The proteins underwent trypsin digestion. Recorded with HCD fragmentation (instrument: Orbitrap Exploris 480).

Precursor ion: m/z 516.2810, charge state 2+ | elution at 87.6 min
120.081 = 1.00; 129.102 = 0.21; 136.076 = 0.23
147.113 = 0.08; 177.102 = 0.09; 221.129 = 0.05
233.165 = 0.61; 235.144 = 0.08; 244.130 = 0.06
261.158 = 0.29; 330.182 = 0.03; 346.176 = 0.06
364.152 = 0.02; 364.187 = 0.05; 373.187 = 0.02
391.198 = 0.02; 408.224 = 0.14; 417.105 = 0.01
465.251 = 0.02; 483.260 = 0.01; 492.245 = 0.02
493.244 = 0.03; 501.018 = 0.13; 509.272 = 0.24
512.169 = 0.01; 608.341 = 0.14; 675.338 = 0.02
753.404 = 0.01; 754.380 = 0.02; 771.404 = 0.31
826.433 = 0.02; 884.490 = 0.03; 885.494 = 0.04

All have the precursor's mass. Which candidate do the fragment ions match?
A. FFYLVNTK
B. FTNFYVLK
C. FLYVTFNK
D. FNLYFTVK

Answer: C, FLYVTFNK. Looking at matched b and y ions, we get 2 for A, 2 for B, 7 for C and 2 for D.

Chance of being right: 99%
Identified fragments:
120.081,Imm-F
129.102,y1-H2O
136.076,Imm-Y
147.113,y1
233.165,a2
244.130,y2-NH3
261.158,b2
346.176,int YVT-H2O
364.187,int YVT
391.198,y3-NH3
408.224,y3
492.245,y4-NH3
509.272,y4
608.341,y5
753.404,b6-H2O
754.380,y6-NH3
771.404,b6
884.490,y7
885.494,y7 M+1